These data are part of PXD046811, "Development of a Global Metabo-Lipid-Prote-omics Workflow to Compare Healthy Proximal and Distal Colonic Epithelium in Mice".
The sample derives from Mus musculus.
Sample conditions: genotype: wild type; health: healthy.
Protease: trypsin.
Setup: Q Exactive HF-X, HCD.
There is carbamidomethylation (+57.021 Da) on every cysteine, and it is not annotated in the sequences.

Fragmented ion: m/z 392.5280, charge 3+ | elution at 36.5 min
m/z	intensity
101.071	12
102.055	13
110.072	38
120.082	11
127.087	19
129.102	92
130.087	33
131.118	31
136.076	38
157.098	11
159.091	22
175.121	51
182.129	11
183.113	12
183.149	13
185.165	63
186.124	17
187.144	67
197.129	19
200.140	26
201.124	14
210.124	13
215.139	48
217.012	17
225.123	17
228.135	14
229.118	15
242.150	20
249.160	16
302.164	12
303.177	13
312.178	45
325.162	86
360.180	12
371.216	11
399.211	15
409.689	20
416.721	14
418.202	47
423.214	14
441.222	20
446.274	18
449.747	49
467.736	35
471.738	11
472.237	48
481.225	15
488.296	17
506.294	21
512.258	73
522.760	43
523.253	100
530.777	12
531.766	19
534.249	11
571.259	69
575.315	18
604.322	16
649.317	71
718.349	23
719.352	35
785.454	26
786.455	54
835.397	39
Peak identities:
481.23 y8(2+)
215.14 b2
129.10 y1-H2O
130.09 y1-NH3
197.13 b2-H2O
187.14 a2
102.06 imm. E
110.07 imm. H
120.08 imm. F
Possible identities:
* LTTDFHNAEK: 55%
Neutral mass: 1174.562 Da
Likely also present: IQVWHAEHR [z=3] - b2 242.15, y2 312.18, y3 441.22, y4 512.26, y5 649.32, y6 835.40